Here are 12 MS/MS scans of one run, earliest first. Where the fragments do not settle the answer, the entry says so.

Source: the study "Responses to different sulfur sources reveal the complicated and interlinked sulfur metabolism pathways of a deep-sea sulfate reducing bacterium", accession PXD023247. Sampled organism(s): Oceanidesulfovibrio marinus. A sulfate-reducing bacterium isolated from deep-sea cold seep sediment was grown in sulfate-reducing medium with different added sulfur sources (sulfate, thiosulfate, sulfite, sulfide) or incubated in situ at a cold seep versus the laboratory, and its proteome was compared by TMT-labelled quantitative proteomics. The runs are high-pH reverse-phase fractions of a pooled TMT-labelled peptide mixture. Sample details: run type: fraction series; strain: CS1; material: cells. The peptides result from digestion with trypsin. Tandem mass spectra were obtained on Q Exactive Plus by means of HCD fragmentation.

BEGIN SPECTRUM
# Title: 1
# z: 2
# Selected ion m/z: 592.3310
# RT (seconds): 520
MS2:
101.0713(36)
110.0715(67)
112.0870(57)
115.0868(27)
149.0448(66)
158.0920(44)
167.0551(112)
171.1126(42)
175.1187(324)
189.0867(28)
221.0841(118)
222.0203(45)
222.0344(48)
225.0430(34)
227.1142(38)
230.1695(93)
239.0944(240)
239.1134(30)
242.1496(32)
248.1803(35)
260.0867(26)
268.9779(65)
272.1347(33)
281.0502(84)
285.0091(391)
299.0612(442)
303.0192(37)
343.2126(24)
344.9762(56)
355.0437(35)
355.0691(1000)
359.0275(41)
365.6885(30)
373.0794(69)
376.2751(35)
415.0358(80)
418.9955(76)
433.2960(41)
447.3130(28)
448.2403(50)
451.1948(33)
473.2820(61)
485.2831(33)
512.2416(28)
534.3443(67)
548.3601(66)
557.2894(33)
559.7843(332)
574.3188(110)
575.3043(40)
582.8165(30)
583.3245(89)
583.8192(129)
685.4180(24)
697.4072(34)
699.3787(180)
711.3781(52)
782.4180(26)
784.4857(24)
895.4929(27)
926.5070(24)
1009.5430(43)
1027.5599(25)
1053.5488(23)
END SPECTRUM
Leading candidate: LGASRPEALNR [0.99]
Marked peaks: 112.0870: imm. R-NH3; 158.0920: y1-NH3+; 171.1126: b2+; 175.1187: y1+; 242.1496: b3+; 272.1347: y2-NH3+; 473.2820: y4+; 485.2831: b5+; 583.3245: prec-H2O++; 583.8192: prec-NH3++; 699.3787: y6+; 711.3781: b7+; 782.4180: b8+; 895.4929: b9+; 1009.5430: b10+; 1053.5488: y10-NH3+

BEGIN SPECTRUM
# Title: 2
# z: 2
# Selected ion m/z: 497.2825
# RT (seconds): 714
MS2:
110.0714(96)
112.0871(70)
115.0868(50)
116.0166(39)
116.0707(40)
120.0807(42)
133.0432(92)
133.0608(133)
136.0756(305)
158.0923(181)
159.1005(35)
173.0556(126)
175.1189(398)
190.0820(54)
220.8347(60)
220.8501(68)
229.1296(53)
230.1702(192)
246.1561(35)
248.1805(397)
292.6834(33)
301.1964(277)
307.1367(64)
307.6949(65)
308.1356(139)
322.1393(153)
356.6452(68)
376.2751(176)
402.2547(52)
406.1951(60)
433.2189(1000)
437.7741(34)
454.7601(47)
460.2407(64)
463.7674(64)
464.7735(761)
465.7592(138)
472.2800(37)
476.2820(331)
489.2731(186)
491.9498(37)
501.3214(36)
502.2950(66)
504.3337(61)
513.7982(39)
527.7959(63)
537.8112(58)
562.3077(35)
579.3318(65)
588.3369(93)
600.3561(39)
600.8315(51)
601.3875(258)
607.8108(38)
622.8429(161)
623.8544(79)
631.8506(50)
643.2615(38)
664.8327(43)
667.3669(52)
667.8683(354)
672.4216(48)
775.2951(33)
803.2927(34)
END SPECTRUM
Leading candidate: TGYAPQK[TMT6plex] [0.45]
Marked peaks: 136.0756: imm. Y; 230.1702: cleaved tag; 322.1393: b3+; 376.2751: y1+; 504.3337: y2+; 601.3875: y3+; 672.4216: y4+

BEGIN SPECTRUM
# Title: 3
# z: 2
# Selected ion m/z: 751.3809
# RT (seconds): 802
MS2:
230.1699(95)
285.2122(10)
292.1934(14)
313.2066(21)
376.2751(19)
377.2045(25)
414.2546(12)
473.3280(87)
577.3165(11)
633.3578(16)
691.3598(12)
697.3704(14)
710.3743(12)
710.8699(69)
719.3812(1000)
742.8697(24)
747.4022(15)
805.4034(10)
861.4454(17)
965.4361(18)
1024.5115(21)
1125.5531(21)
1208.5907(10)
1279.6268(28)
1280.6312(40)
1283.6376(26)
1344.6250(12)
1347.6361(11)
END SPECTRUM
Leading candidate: [TMT6plex]-M[Oxidation]TYNNC[Carbamidomethyl]PK[TMT6plex] [0.90]
Marked peaks: 230.1699: cleaved tag; 376.2751: y1+; 377.2045: b1+; 414.2546: b2-CH4SO+; 473.3280: y2+; 577.3165: b3-CH4SO+; 633.3578: y3+; 691.3598: b4-CH4SO+; 719.3812: prec-CH4SO++; 742.8697: prec-NH3++; 747.4022: y4+; 805.4034: b5-CH4SO+; 861.4454: y5+; 965.4361: b6-CH4SO+; 1024.5115: y6+; 1125.5531: y7+

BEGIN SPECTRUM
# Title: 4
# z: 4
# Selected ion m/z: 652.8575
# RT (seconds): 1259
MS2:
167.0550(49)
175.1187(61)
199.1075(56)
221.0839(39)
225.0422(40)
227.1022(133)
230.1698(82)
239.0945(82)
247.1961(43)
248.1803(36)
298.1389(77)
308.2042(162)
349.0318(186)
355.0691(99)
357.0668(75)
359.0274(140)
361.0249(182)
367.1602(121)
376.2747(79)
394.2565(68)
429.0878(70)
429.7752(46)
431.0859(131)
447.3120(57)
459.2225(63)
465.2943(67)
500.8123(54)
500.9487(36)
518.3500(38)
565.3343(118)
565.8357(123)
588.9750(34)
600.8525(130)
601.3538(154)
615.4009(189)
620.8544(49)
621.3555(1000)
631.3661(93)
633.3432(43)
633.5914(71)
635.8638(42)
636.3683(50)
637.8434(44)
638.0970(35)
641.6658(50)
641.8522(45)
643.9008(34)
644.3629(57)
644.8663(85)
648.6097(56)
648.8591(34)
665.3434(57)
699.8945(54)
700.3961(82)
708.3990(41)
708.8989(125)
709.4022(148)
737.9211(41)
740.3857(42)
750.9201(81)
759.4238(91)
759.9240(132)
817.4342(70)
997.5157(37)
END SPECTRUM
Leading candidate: [TMT6plex]-K[TMT6plex]AEAAAEASQTPEASAPAAK[TMT6plex] with a sodium ion in place of a proton (+21.982 Da); the site is not settled [0.90]
Marked peaks: 230.1698: cleaved tag; 308.2042: y4++; 376.2747: y1+; 394.2565: b3++; 429.7752: b4++; 447.3120: y2+; 465.2943: b5++; 500.8123: b6++; 518.3500: y3+; 565.3343: b7++; 565.8357: b7++ iso1; 600.8525: b8++; 601.3538: b8++ iso1; 615.4009: y4+; 644.3629: b9++; 644.8663: b9++ iso1; 708.3990: b10++; 740.3857: y13++; 997.5157: b16++

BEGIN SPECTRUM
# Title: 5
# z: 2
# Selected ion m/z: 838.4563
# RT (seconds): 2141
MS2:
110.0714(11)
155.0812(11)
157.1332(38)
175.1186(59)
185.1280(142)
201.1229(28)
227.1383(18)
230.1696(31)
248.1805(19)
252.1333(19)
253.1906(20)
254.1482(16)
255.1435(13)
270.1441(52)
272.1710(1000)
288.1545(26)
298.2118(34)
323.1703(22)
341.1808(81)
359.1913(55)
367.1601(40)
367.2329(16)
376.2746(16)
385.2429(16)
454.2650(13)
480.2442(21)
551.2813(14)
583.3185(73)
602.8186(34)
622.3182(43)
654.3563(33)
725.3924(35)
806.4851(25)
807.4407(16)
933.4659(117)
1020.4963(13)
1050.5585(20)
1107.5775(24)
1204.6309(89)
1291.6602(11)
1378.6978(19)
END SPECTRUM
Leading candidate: IAISSPGPDLAAPVDPR [0.99]
Marked peaks: 155.0812: internal PG; 157.1332: a2+; 175.1186: y1+; 185.1280: b2+; 201.1229: internal IS; 252.1333: internal PGP; 255.1435: y2-NH3+; 270.1441: internal ISS-H2O; 272.1710: y2+; 288.1545: internal ISS; 298.2118: b3+; 359.1913: internal AISS; 367.1601: internal PGPD; 367.2329: b4-H2O+; 385.2429: b4+; 454.2650: b5-H2O+; 480.2442: internal PGPDL; 551.2813: internal PGPDLA; 583.3185: y5+; 602.8186: y12++; 654.3563: y6+; 725.3924: y7+; 1050.5585: y10+; 1107.5775: y11+; 1204.6309: y12+; 1291.6602: y13+; 1378.6978: y14+

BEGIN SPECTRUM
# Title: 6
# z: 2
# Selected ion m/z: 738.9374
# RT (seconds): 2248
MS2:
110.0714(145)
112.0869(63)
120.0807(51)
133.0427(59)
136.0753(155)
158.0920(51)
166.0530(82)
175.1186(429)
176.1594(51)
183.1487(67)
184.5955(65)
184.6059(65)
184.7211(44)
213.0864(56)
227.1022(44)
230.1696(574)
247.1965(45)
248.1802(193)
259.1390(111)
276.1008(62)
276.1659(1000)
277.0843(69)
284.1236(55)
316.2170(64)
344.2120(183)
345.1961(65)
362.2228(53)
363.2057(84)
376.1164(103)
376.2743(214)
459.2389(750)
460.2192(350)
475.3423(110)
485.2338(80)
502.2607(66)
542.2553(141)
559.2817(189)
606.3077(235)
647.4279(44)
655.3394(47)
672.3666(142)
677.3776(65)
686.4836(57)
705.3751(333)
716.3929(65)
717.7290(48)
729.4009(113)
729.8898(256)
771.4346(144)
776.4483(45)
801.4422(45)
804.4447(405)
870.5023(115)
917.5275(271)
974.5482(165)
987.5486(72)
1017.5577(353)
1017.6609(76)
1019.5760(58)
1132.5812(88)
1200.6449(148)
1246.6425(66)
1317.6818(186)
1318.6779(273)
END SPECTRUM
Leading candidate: [TMT6plex]-DN[Deamidated]SGLLATVK[TMT6plex] [0.55]
Marked peaks: 230.1696: cleaved tag; 345.1961: b1+; 376.2743: y1+; 460.2192: b2+; 475.3423: y2+; 647.4279: y4+

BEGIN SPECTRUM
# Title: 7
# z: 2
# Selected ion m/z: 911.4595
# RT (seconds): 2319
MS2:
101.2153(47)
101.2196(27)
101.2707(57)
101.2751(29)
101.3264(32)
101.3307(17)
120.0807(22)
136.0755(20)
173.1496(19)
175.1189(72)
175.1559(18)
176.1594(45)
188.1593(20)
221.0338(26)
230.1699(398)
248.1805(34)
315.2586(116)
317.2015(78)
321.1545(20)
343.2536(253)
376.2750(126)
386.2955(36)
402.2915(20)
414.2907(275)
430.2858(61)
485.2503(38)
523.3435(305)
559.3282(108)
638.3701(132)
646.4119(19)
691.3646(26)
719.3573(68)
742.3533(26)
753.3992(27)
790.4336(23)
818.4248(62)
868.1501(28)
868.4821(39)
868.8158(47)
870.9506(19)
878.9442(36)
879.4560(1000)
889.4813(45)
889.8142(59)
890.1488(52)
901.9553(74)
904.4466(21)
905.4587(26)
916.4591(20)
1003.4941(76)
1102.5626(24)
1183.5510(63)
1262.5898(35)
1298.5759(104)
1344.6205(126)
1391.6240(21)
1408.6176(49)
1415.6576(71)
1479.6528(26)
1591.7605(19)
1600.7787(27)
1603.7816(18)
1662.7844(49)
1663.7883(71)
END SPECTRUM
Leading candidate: [TMT6plex]-SLEC[Carbamidomethyl]VSYDDFK[TMT6plex] with an M+1 precursor [0.99]
Marked peaks: 120.0807: imm. F; 136.0755: imm. Y; 230.1699: cleaved tag; 317.2015: b1+; 376.2750: y1+; 402.2915: a2+; 430.2858: b2+; 523.3435: y2+; 559.3282: b3+; 638.3701: y3+; 691.3646: a4+; 719.3573: b4+; 753.3992: y4+; 790.4336: a5+; 818.4248: b5+; 901.9553: prec-H2O++; 905.4587: b6+; 916.4591: y5+; 1003.4941: y6+; 1102.5626: y7+; 1183.5510: b8+; 1262.5898: y8+; 1298.5759: b9+; 1391.6240: y9+

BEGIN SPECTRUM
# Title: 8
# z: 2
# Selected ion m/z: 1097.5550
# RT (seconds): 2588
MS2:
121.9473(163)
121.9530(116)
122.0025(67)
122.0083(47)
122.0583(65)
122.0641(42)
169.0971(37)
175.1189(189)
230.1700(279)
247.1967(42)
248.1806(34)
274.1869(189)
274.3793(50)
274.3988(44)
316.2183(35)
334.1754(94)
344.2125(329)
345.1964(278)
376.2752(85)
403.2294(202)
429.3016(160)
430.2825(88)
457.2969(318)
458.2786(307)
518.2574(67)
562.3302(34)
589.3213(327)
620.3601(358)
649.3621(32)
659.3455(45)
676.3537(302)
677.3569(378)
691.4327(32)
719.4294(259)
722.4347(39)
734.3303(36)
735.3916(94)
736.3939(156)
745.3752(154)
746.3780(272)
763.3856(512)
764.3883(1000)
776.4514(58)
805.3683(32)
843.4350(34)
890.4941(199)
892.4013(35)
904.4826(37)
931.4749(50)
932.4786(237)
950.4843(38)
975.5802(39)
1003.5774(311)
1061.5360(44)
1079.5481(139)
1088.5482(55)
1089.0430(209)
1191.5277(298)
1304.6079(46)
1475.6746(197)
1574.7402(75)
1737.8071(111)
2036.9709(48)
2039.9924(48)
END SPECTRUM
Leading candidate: [TMT6plex]-NIYVGNLPW[Oxidation]SASEDEVR [0.70]
Marked peaks: 175.1189: y1+; 230.1700: cleaved tag; 274.1869: y2+; 316.2183: a1+; 344.2125: b1+; 403.2294: y3+; 429.3016: a2+; 457.2969: b2+; 518.2574: y4+; 620.3601: b3+; 691.4327: a4+; 719.4294: b4+; 734.3303: y6+; 776.4514: b5+; 805.3683: y7+; 890.4941: b6+; 892.4013: y8+; 975.5802: a7+; 1003.5774: b7+; 1088.5482: prec-H2O++; 1089.0430: prec-NH3++; 1191.5277: y10+; 1304.6079: y11+; 1475.6746: y13+; 1574.7402: y14+; 1737.8071: y15+

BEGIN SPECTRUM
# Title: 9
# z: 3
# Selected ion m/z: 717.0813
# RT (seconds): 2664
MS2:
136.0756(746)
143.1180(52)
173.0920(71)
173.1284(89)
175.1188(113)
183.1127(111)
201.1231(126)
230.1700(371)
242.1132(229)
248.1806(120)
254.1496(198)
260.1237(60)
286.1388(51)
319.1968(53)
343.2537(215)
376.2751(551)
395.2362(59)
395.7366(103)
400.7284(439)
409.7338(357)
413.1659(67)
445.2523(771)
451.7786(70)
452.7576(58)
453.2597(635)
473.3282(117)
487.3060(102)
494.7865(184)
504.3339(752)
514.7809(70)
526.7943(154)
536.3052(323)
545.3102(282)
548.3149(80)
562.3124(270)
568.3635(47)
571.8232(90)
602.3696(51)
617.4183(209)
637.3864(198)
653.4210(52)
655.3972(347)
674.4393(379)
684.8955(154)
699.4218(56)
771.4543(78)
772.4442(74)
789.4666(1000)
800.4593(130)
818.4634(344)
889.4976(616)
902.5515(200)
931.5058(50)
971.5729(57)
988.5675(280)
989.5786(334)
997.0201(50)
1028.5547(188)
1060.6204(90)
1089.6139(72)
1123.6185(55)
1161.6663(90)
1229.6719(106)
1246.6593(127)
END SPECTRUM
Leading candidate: [TMT6plex]-LPAGSYAVTASLN[Deamidated]GIQK[TMT6plex] [0.99]
Marked peaks: 136.0756: imm. Y; 173.0920: internal TA; 173.1284: internal VT-CO; 183.1127: internal VT-H2O; 201.1231: internal VT; 230.1700: cleaved tag; 242.1132: internal TAS-H2O; 260.1237: internal TAS; 286.1388: internal LN[Deamidated]G; 343.2537: b1+; 376.2751: y1+; 395.2362: y5++; 451.7786: y6++; 487.3060: y2-NH3+; 504.3339: y2+; 568.3635: b4+; 617.4183: y3+; 637.3864: b5-H2O+; 655.3972: b5+; 674.4393: y4+; 772.4442: y5-NH3+; 789.4666: y5+; 818.4634: b6+; 889.4976: b7+; 902.5515: y6+; 971.5729: y7-H2O+; 988.5675: b8+; 989.5786: y7+; 1060.6204: y8+; 1089.6139: b9+; 1161.6663: y9+; 1229.6719: b11-H2O+

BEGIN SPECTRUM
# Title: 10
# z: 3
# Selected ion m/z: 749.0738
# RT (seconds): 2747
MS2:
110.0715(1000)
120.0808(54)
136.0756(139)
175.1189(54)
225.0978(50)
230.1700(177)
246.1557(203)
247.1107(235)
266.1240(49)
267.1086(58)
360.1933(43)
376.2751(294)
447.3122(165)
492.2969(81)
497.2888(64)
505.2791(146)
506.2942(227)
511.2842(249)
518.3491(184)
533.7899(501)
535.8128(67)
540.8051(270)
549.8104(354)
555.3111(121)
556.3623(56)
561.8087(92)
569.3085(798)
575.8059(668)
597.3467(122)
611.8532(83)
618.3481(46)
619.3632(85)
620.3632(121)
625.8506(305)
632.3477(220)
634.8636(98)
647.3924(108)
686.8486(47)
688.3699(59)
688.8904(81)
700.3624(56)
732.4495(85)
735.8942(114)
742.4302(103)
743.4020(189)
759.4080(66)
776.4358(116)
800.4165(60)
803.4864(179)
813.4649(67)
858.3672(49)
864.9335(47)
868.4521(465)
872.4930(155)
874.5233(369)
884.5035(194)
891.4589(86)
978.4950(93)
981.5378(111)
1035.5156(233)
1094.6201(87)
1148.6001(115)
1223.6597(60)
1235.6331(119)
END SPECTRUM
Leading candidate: [TMT6plex]-NAVIDAAHEILPAPIEDAR with an M+1 precursor [0.90]
Marked peaks: 110.0715: imm. H; 175.1189: y1+; 230.1700: cleaved tag; 246.1557: y2+; 497.2888: b3-NH3+; 511.2842: b8++; 575.8059: b9++; 632.3477: b10++; 688.8904: b11++; 700.3624: y6+; 742.4302: b5+; 800.4165: y15-H2O++; 813.4649: b6+; 868.4521: y8+; 884.5035: b7+; 981.5378: y9+; 1094.6201: y10+; 1223.6597: y11+

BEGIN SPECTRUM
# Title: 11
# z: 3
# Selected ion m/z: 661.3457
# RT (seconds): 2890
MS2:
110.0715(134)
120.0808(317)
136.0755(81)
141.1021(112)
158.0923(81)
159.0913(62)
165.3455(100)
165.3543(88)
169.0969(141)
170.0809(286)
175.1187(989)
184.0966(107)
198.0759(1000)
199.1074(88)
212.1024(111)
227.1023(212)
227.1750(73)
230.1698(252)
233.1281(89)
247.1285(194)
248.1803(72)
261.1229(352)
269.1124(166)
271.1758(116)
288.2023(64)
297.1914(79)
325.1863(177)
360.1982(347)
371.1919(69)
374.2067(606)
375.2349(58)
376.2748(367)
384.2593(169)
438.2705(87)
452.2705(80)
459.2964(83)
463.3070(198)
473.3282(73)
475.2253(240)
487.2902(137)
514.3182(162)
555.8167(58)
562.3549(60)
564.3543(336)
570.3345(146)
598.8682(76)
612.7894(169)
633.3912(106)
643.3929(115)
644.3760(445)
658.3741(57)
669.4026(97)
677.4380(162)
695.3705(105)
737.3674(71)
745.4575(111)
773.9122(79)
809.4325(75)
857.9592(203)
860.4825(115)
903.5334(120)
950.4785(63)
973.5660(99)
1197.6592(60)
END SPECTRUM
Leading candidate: [TMT6plex]-GEGYTFEDAIVGGAIPR with an M+1 precursor [0.45]
Marked peaks: 120.0808: imm. F; 136.0755: imm. Y; 158.0923: y1-NH3+; 175.1187: y1+; 230.1698: cleaved tag; 570.3345: y6+; 669.4026: y7+; 737.3674: b5+

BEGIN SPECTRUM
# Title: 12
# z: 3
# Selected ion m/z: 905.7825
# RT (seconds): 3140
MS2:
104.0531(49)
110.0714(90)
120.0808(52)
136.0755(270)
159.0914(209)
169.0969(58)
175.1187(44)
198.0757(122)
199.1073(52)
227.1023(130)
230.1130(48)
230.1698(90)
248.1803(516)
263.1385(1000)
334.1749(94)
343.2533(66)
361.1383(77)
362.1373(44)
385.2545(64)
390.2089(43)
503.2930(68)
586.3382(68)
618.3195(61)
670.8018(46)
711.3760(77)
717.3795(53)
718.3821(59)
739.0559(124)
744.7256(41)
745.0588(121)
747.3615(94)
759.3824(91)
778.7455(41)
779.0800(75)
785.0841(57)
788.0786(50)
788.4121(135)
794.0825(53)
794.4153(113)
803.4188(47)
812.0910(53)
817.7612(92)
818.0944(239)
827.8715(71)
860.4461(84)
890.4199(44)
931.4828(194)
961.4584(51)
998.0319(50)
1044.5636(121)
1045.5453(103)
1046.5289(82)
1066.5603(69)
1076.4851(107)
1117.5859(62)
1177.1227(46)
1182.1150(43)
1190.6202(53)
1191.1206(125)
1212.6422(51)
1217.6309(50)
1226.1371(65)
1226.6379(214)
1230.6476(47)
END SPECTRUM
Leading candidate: [TMT6plex]-SQQGEMADYTQW[Oxidation]IAIEDLTNR with an M+1 precursor [0.90]
Marked peaks: 104.0531: imm. M; 136.0755: imm. Y; 159.0914: imm. W; 175.1187: y1+; 230.1698: cleaved tag; 390.2089: y3+; 503.2930: y4+; 618.3195: y5+; 747.3615: y6+; 759.3824: b5+; 860.4461: y7+; 890.4199: b6+; 931.4828: y8+; 961.4584: b7+; 1044.5636: y9+; 1076.4851: b8+